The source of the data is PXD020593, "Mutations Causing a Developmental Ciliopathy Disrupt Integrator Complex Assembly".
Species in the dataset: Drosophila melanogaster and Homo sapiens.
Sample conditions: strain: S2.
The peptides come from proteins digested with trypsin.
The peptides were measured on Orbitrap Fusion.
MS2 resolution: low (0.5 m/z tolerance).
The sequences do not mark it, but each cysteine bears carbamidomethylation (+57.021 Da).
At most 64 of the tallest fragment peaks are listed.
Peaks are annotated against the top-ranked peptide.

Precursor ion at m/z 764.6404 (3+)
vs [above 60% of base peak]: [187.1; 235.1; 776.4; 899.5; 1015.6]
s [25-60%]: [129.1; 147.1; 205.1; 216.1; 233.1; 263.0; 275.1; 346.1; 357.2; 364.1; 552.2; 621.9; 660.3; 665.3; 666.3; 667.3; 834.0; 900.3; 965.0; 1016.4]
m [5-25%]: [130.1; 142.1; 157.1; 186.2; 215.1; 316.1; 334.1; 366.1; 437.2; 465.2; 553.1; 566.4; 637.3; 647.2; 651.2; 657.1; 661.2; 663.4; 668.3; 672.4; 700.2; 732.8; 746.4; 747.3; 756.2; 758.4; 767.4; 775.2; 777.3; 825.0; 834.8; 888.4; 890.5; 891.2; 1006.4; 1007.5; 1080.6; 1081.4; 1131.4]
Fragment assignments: 147.1 (y(1)); 275.1 (y(3)); 660.3 (y(6)); 775.2 (y(7)); 888.4 (y(8)); 1131.4 (y(10)); 566.4 (y(10)^2); 667.3 (y(12)^2); 732.8 (y(13)^2); 776.4 (y(14)^2); 834.0 (y(15)^2); 899.5 (y(16)^2); 965.0 (y(17)^2); 1015.6 (y(18)^2); 1081.4 (y(19)^2); 263.0 (b(2)); 364.1 (b(3)); 129.1 (y(1)-H2O); 825.0 (y(15)-H2O^2); 890.5 (y(16)-H2O^2); 1006.4 (y(18)-H2O^2); 346.1 (b(3)-H2O); 235.1 (a(2)); 661.2 (y(6) iso1)
Proposed peptides: {"MMTMMDSMSDNELDNRDGAK": "99%"}
Mods: none
Mass error: -0.1 ppm
Intensity explained: 49%
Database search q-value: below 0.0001
Protein: Signal recognition particle 54 kDa protein (Srp54k, Q8T3P8)
Position in protein: 375-394
Measured neutral mass: 2290.899 Da